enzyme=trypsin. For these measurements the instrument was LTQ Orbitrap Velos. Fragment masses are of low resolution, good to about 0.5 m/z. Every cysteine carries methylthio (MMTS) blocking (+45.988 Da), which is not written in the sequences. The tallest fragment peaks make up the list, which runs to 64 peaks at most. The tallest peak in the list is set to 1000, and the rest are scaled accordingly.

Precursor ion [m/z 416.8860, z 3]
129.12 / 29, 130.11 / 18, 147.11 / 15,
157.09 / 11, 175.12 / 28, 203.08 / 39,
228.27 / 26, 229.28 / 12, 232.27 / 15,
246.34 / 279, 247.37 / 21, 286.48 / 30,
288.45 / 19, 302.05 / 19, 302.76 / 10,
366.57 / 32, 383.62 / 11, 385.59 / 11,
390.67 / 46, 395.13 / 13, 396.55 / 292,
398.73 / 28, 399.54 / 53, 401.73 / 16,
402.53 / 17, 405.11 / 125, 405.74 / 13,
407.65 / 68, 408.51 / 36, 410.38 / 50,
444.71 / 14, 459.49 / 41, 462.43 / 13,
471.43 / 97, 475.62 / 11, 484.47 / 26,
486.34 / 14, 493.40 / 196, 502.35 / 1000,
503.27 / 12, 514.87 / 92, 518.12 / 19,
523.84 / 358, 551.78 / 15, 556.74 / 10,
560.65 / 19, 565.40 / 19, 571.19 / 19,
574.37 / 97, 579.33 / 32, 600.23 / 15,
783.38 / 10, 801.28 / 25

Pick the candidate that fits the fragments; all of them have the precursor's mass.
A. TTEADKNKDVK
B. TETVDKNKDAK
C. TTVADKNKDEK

Select A (TTEADKNKDVK). In terms of matched b and y ions, the counts are 12 for A, 6 for B and 6 for C.

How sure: confident
Marked peaks: y1-H2O 129.12; a2 175.12; b2 203.08; y2-H2O 228.27; y2 246.34; y6(2+) 366.57; y8(2+) 459.49; y4-H2O 471.43; b9-H2O(2+) 493.40; b9(2+) 502.35; y9-H2O(2+) 514.87; y9(2+) 523.84; y10(2+) 574.37